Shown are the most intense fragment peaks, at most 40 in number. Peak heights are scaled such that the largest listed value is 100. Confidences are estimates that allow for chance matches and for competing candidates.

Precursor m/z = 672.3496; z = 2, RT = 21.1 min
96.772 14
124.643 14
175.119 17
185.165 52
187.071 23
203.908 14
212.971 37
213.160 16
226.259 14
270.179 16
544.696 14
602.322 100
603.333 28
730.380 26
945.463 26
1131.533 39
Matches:
- VLGESQQPSTAAR (0.99)
Mods: none; Error: +0.4 ppm; Share of listed intensity explained: 70%; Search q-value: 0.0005; Source protein: Cytochrome P450 2J2 (LOC530929, E1BFL1); Organism: Bos taurus; Residues the ladder does not order: V1-L2, S5-Q6, P8-A12
Peak annotations: 175.12 [y1+]; 185.17 [a2+]; 187.07 [int(GE)]; 213.16 [b2+]; 270.18 [b3+]; 602.32 [y6+]; 730.38 [y7+]; 945.46 [y9+]; 1131.53 [y11+]

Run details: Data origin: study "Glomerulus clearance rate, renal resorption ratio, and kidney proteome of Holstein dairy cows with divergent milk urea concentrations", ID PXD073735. Material from Bos taurus was analysed. Experimental condition: strain: German Holstein; material: kidney cortex and medulla; medium: total mixed ration, 15% crude protein. Digestion protease: trypsin. Instrument: Q Exactive HF.